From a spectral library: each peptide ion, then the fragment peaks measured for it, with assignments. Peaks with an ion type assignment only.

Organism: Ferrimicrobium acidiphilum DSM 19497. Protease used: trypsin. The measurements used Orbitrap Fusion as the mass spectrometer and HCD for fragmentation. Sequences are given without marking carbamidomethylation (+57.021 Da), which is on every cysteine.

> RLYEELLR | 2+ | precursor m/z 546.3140
136.077 40 Imm-Y | 157.107 96 y1-H2O+ | 158.092 51 y1-NH3+ | 175.119 324 y1+ | 271.176 71 y2-NH3+
401.288 158 y3+ | 530.327 124 y4+ | 537.802 999 precursor-NH3++ | 562.299 110 b4+ | 691.341 268 b5+
804.427 243 b6+ | 822.437 106 y6+ | 889.521 118 a7+ | 917.510 422 b7+ | 935.519 239 y7+
Estimated probability: 99%

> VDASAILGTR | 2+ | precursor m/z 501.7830
159.076 45 internal AS | 175.118 55 y1+ | 187.107 232 a2+ | 215.102 634 b2+ | 272.162 27 internal SAI
286.139 151 b3+ | 333.188 368 y3+ | 343.199 30 internal ASAI | 345.139 62 internal DASA | 355.161 109 b4-H2O+
373.170 58 b4+ | 385.730 27 y8-H2O++ | 426.201 58 b5-H2O+ | 444.210 75 b5+ | 446.273 500 y4+
492.775 29 precursor-H2O++ | 557.296 52 b6+ | 559.357 552 y5+ | 630.393 511 y6+ | 717.427 684 y7+
788.463 999 y8+ | 885.474 50 y9-H2O+ | 903.490 701 y9+
Estimated probability: 99%